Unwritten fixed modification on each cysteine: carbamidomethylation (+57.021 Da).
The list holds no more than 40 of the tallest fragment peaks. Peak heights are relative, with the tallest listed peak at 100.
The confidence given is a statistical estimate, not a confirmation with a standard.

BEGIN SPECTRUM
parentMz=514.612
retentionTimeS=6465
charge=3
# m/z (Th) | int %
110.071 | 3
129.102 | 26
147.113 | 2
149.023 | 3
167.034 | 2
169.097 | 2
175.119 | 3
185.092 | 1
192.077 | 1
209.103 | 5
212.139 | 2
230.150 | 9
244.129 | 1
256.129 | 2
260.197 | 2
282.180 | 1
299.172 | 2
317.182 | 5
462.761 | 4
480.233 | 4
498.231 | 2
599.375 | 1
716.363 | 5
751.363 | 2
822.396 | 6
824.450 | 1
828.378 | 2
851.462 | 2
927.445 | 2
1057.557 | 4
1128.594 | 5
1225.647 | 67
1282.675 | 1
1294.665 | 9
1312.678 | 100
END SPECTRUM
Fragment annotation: 175.119 -> y1 +R, 716.363 -> y5, 1057.557 -> y8 +LVE, 1128.594 -> y9 +A, 1225.647 -> y10 +P, 1312.678 -> y11 +S, 230.150 -> b2 +TK, 317.182 -> b3 +S, 828.378 -> y6-17, 927.445 -> y7-17, 1294.665 -> y11-18, 212.139 -> b2-18, 299.172 -> b3-18, 169.097 -> internal PA, 185.092 -> internal SP, 256.129 -> internal SPA, 282.180 -> internal PAL
Suggested sequence: TKSPALVECPQRR (almost certain)
PTMs: only the fixed ones | Observed mass: 1540.814 Da

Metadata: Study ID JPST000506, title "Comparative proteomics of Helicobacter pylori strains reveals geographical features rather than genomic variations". Conditions of this sample: organism: Helicobacter pylori. Cleaved with trypsin.